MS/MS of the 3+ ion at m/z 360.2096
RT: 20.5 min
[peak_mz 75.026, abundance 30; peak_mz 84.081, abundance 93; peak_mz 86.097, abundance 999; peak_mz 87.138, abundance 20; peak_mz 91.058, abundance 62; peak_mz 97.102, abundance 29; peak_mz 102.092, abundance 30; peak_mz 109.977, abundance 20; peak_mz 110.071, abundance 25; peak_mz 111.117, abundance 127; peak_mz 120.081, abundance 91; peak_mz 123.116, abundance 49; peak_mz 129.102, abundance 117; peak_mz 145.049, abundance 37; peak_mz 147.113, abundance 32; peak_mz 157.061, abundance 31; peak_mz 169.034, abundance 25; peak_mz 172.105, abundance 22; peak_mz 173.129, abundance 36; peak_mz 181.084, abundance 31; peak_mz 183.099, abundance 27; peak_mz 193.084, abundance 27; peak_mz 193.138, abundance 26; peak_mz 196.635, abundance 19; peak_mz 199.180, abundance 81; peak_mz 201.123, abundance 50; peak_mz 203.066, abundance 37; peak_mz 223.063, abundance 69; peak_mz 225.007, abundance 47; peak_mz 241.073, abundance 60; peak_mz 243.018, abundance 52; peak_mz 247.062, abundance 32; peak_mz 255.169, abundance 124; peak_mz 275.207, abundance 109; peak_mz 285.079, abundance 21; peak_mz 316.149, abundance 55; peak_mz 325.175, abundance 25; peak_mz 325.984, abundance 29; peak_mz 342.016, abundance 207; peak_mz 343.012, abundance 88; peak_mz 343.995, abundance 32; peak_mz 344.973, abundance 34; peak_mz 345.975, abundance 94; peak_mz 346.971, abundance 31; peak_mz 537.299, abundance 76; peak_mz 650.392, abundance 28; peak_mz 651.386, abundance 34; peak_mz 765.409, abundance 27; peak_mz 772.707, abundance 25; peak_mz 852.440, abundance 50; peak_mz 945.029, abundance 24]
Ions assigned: 147.11 -> y1, 275.21 -> y2, 537.30 -> y4, 650.39 -> y5, 765.41 -> y6, 852.44 -> y7, 129.10 -> y1-H2O, 199.18 -> a2, 173.13 -> internal-IS-CO, 201.12 -> internal-IS, 203.07 -> internal-SD, 316.15 -> internal-ISD, 84.08 -> imm. K-NH3, 86.10 -> imm. L/I, 120.08 -> imm. F
Interpretation: IISDIFDKK
Estimated confidence: firm, 99%
Alternatives: n/a
PTMs: none | Explained intensity: 53% | Cleavages seen: 6 of 8 | Source protein: Interferon-induced, double-stranded RNA-activated protein kinase (EIF2AK2, P19525) | Location: 502-510 | Observed mass: 1077.607 Da | Stretches of unproven order: F6-D7

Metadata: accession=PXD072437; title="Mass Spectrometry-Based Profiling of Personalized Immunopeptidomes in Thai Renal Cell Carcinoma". This sample is of Homo sapiens origin. Recorded for this sample: material: kidney tumour tissue; clinical group: renal cell carcinoma; extract: HLA class I immunopeptides (W6/32 immunoprecipitation); fraction: 3. There was no protease digestion in this experiment. Measurements were performed with Q Exactive HF as the instrument.